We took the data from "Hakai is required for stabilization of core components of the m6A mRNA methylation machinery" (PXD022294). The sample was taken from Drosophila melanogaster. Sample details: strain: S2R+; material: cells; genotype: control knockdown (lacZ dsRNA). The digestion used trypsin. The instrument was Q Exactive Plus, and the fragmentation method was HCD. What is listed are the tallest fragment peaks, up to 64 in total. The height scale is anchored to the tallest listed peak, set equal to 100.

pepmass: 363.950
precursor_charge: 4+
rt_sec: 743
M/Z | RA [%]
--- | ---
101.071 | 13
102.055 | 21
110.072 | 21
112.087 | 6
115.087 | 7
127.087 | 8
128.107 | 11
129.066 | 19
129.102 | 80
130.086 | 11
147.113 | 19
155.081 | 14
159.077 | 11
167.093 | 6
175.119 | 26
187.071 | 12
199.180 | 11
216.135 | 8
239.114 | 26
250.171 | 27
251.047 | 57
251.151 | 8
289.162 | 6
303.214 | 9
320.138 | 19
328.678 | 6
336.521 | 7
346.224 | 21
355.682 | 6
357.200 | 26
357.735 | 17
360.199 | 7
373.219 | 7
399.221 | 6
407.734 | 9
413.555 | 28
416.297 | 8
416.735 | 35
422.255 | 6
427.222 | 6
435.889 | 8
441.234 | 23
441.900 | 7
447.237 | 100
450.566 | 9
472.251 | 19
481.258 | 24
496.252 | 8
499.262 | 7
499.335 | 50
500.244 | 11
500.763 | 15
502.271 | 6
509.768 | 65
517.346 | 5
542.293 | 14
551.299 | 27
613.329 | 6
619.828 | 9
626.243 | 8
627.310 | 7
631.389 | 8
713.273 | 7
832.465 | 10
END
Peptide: LTHEEESKPVKR
Reliability: 99%
Mods: none; Monoisotopic mass: 1451.7732 Da; Precursor neutral mass: 1451.771 Da; Residues whose order the peaks leave open: S7-K8, P9-V10
Marked peaks:
175.119 → y1
303.214 → y2
499.335 → y4
250.171 → y4²⁺
357.735 → y6²⁺
422.255 → y7²⁺
551.299 → y9²⁺
619.828 → y10²⁺
413.555 → y10³⁺
447.237 → y11³⁺
542.293 → y9-H2O²⁺
102.055 → Imm-E
110.072 → Imm-H
112.087 → Imm-R-NH3